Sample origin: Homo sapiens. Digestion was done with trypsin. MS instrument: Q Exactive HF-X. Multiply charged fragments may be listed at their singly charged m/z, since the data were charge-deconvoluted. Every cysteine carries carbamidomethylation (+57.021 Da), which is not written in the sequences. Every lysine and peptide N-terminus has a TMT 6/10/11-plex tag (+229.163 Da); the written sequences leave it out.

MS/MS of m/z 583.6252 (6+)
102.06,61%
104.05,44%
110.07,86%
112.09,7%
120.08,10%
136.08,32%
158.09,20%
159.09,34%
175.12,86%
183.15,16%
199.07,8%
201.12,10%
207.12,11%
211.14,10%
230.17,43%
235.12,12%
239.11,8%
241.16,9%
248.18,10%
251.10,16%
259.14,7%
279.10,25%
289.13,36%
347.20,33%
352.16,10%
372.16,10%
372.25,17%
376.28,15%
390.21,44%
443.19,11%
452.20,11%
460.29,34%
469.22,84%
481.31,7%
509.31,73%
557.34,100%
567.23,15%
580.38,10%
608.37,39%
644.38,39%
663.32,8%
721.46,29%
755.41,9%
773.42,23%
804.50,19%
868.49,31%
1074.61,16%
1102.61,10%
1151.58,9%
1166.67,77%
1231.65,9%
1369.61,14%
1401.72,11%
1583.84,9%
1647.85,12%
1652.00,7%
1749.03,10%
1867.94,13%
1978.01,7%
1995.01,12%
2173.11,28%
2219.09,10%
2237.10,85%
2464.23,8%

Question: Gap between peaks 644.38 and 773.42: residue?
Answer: The gap is 129.04, which matches glutamate (E), residue mass 129.04.

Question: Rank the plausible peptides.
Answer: AAHVLM(+15.99)PHESTVEHTHVDINEMESPLATR
Certainty: 99%

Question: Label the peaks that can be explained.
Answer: imm E 102.06, imm M 104.05, imm H 110.07, imm R-17 112.09, y1-17 158.09, y1 175.12, internal PL-28 183.15, internal TV 201.12, internal PH-28 207.12, internal PL 211.14, whole tag 230.17, internal PH 235.12, internal HT 239.11, y2-17 259.14, y3 347.20, internal HVD 352.16, b2 372.25, y4 460.29, a3 481.31, b3 509.31, y5 557.34, a4 580.38, b4 608.37, y6 644.38, b5 721.46, y7-18 755.41, y7 773.42, b6-64 804.50, b6 868.49, a8 1074.61, b8 1102.61, b9 1231.65, b11-18 1401.72, b13-64 1583.84, b13 1647.85, b15-18 1867.94, b18-64 2173.11, b18-18 2219.09, b18 2237.10, b20 2464.23

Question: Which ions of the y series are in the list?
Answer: y1, y3, y4, y5, y6 and y7.

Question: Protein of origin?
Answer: Cytosolic purine 5'-nucleotidase (NT5C2, P49902), residues 479 to 507.